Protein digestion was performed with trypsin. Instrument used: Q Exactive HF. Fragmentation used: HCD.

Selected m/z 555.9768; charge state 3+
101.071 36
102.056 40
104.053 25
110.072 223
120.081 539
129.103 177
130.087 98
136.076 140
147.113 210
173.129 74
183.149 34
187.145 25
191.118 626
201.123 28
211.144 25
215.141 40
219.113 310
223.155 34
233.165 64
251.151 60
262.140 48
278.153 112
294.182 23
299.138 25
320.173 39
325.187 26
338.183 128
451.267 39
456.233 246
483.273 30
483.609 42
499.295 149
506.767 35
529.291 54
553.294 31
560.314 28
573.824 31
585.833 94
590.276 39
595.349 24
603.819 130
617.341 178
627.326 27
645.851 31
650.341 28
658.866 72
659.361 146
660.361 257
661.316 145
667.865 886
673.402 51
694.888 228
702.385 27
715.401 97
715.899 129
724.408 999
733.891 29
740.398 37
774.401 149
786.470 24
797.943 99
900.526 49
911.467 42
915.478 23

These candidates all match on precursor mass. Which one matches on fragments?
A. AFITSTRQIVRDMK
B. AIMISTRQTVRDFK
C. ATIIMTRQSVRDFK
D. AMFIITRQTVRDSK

A. A count of matched b and y ions gives 9 for A, 4 for B, 3 for C and 2 for D.

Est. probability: 99%
Identified fragments:
imm(Q) 101.071
imm(M) 104.053
imm(F) 120.081
y_1-H2O 129.103
y_1-NH3 130.087
y_1 147.113
int(IT-CO) 187.145
a_2 191.118
int(IT) 215.141
b_2 219.113
y_2 278.153
y_12+++ 483.273
y_12+++ iso1 483.609
y_9++ 573.824
y_10++ 617.341
y_11++ 667.865
b_12++ 694.888
y_12-H2O++ 715.401
y_12-NH3++ 715.899
y_12++ 724.408
y_13++ 797.943